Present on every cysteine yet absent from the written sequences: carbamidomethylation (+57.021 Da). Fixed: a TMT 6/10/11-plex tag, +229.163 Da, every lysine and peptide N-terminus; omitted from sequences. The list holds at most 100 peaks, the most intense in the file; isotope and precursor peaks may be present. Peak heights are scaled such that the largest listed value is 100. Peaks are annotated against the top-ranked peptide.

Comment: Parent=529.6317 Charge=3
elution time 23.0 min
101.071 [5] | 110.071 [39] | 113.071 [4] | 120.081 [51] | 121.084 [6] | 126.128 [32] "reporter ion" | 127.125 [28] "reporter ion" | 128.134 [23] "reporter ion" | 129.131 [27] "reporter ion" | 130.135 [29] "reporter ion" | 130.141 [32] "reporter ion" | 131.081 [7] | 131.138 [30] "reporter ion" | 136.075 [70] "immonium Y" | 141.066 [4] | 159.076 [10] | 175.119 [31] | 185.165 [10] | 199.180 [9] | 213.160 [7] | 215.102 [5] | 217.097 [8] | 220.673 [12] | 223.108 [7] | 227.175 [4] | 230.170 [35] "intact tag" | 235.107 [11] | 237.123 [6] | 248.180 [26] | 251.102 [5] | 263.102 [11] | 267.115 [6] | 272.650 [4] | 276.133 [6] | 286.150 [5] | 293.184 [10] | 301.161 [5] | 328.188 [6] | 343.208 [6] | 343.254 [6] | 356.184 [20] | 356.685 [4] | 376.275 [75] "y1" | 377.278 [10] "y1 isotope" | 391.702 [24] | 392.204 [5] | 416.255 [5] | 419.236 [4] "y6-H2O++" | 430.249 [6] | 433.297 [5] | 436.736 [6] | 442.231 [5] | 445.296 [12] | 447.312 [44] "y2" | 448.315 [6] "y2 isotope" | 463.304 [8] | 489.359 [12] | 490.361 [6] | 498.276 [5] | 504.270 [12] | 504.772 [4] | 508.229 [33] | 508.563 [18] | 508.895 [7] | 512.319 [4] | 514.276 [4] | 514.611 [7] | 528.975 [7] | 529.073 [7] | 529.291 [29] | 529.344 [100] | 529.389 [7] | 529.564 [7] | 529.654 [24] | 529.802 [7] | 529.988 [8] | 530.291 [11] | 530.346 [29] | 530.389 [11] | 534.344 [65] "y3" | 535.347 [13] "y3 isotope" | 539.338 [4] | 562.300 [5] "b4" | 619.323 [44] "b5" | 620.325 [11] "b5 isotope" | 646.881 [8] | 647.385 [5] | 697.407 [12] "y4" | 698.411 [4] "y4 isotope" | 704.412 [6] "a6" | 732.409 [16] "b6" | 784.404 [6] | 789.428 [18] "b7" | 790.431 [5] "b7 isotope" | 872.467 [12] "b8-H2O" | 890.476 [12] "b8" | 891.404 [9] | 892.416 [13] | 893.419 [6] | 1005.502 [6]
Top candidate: SSGTGLGTYSAK
Conf.: 99%
Calculated mass: 1585.8717 Da
Mass error: +1.0 ppm
Matched intensity: 44%
Bond coverage: 8 of 11
Protein match: histidine kinase (DQK91_14225, A0A6P1ZHX9)
Protein's organism: Oceanidesulfovibrio marinus

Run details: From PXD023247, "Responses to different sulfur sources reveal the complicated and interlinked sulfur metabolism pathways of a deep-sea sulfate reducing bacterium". The sample was prepared from Oceanidesulfovibrio marinus. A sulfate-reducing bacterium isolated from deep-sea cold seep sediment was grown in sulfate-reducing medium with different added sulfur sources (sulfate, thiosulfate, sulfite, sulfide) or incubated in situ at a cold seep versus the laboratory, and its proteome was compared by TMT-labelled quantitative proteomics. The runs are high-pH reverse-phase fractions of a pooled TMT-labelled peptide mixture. The sample: run type: fraction series; strain: CS1; material: cells. The peptides result from digestion with trypsin. Acquired on Q Exactive Plus with HCD.